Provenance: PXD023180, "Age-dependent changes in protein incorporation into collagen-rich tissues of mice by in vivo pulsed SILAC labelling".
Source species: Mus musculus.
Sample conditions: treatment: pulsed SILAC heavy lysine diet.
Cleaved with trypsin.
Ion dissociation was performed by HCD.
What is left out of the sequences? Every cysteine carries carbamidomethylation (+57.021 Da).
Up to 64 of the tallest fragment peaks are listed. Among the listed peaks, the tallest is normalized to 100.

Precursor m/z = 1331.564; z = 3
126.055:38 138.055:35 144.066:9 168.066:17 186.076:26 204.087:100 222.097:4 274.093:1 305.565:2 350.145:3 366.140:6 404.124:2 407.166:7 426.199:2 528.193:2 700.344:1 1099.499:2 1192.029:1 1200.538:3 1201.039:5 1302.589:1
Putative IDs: no confident match